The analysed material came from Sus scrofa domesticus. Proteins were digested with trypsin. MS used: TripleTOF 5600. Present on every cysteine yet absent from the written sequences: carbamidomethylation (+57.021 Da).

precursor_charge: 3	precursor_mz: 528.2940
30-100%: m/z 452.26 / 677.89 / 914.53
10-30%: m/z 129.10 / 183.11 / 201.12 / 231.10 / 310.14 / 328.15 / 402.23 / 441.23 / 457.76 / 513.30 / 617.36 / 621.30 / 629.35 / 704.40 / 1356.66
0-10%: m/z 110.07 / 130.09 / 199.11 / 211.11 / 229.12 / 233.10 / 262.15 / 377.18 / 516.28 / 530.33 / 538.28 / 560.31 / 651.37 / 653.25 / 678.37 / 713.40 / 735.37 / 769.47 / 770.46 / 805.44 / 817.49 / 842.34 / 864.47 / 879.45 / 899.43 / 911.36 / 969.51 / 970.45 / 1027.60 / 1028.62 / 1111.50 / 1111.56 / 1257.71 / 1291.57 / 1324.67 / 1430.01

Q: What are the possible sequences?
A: EVPTEIPLSSKPSAK (near certain)

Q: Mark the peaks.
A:
130.09	y1-NH3
201.12	a2
211.11	b2-H2O
229.12	b2
402.23	y4
441.23	int(PTEI)
452.26	y13^3
513.30	y5-NH3
530.33	y5
538.28	int(PTEIP)
617.36	y6
629.35	y12^2
651.37	int(PTEIPL)
677.89	y13^2
704.40	y7
817.49	y8
914.53	y9
1027.60	y10
1257.71	y12